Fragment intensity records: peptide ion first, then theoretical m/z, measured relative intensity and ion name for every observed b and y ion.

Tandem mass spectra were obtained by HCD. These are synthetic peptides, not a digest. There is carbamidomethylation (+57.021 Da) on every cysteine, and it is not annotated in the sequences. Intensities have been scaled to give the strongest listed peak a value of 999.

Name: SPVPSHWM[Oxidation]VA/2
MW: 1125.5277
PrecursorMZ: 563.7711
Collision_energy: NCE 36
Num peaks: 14
185.092 999 b2
189.123 80 y2
284.160 230 b3
381.213 40 b4
396.195 80 b7++
469.713 40 b8++
522.238 90 y4
605.304 40 b6
659.297 160 y5
746.329 40 y6
791.383 30 b7
843.382 609 y7
938.419 50 b8
942.450 100 y8

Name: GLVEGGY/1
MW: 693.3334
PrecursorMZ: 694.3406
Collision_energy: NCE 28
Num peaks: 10
171.113 160 b2
182.081 430 y1
239.103 270 y2
270.181 779 b3
296.124 180 y3
399.224 799 b4
425.167 999 y4
456.245 370 b5
513.267 629 b6
524.235 509 y5

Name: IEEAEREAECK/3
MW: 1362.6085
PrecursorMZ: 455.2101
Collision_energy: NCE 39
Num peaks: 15
147.113 500 y1
243.134 170 b2
307.143 999 y2
396.687 40 y6++
436.186 30 y3
461.208 30 y7++
496.727 170 y8++
507.223 90 y4
561.248 200 y9++
625.770 170 y10++
636.266 40 y5
792.367 60 y6
921.409 80 y7
992.447 250 y8
1121.489 80 y9

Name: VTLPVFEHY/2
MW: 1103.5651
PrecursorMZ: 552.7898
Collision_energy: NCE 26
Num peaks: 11
201.123 170 b2
314.207 10 b3
319.140 50 y2
396.190 320 y6++
448.183 20 y3
452.732 250 y7++
595.251 60 y4
694.320 40 y5
791.372 999 y6
904.456 230 y7
1005.504 80 y8

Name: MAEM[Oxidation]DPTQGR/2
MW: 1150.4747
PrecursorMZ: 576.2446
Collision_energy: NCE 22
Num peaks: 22
175.119 50 y1
203.085 370 b2
232.140 330 y2
279.653 20 y5++
332.127 330 b3
337.167 10 y6++
360.199 110 y3
410.685 80 y7++
461.247 60 y4
475.206 829 y8++
479.163 260 b4
510.724 509 y9++
558.299 999 y5
594.190 559 b5
673.326 519 y6
691.243 20 b6
792.290 40 b7
820.362 410 y7
920.349 110 b8
949.404 340 y8
977.370 20 b9
1020.441 150 y9

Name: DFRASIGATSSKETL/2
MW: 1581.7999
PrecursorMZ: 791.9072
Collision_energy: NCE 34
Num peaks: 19
132.102 160 y1
233.150 270 y2
263.103 70 b2
409.711 40 b8++
419.204 200 b3
460.235 110 b9++
577.273 180 b5
664.351 70 y6
675.836 999 b13++
690.357 360 b6
726.360 400 b14++
734.394 140 y14++
747.378 270 b7
765.399 60 y7
818.416 549 b8
919.463 480 b9
1006.495 490 b10
1093.527 789 b11
1221.622 280 b12

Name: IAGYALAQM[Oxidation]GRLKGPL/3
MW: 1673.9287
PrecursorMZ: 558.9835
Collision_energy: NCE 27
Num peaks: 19
185.128 370 b2
229.155 70 y2
242.150 120 b3
286.176 100 y3
405.213 50 b4
414.271 40 y4
476.250 50 b5
508.289 50 y9++
527.355 10 y5
543.808 210 y10++
600.350 260 y11++
635.869 440 y12++
717.400 100 y13++
740.478 40 y7
745.911 999 y14++
781.430 559 y15++
887.513 30 y8
1015.572 30 y9
1086.609 50 y10

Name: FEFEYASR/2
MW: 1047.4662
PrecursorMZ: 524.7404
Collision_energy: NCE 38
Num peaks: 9
175.119 130 y1
262.151 70 y2
277.118 480 b2
333.188 120 y3
424.187 10 b3
496.251 559 y4
625.294 360 y5
772.362 999 y6
901.405 230 y7

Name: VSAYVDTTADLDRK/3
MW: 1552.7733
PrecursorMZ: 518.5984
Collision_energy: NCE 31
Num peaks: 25
147.113 130 y1
152.111 20 y2++
187.108 440 b2
258.145 60 b3
266.166 20 y4++
303.214 230 y2
359.198 50 y6++
409.722 70 y7++
418.241 110 y3
421.208 100 b4
460.246 190 y8++
517.759 380 y9++
531.325 280 y4
567.293 709 y10++
646.352 330 y5
648.825 659 y11++
684.344 709 y12++
704.341 20 b13++
717.389 410 y6
727.860 999 y13++
818.437 420 y7
919.484 400 y8
1034.511 929 y9
1133.580 340 y10
1296.643 40 y11

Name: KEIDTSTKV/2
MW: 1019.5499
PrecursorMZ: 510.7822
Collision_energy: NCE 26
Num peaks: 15
118.086 143 y1
246.181 333 y2
258.145 119 b2
347.229 95 y3
371.229 214 b3
452.243 214 b8++
486.256 428 b4
535.309 476 y5
587.304 119 b5
650.336 333 y6
674.336 190 b6
763.420 761 y7
775.383 999 b7
892.462 928 y8
903.478 214 b8

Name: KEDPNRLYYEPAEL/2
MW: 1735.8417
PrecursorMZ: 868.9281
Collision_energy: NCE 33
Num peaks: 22
132.102 100 y1
258.145 70 b2
261.145 180 y2
332.182 100 y3
373.172 569 b3
427.230 20 b7++
429.234 999 y4
508.762 100 b8++
558.277 30 y5
590.293 190 b9++
654.815 470 b10++
703.341 310 b11++
738.859 300 b12++
740.369 100 b6
803.381 220 b13++
853.453 100 b7
1016.516 210 b8
1179.579 220 b9
1308.622 809 b10
1364.684 290 y11
1476.712 50 b12
1479.711 30 y12

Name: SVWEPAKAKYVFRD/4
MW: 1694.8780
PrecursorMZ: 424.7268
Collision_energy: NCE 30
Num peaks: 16
134.045 30 y1
187.108 140 b2
290.146 10 y2
398.893 70 y10+++
437.214 100 y3
503.933 20 y12+++
513.790 120 y8++
536.283 140 y4
549.309 100 y9++
597.835 999 y10++
662.356 90 y11++
699.346 190 y5
755.396 30 y12++
827.441 110 y6
898.478 150 y7
1026.573 30 y8

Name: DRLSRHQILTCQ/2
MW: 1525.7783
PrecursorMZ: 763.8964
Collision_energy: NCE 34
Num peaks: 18
147.076 470 y1
272.135 110 b2
307.107 350 y2
383.209 100 b6++
408.155 150 y3
447.239 110 b7++
472.251 30 b4
503.781 130 b8++
521.239 50 y4
560.323 120 b9++
610.847 110 b10++
628.353 110 b5
634.323 50 y5
690.862 200 b11++
706.383 999 y11++
899.440 100 y7
1142.573 40 y9
1255.658 60 y10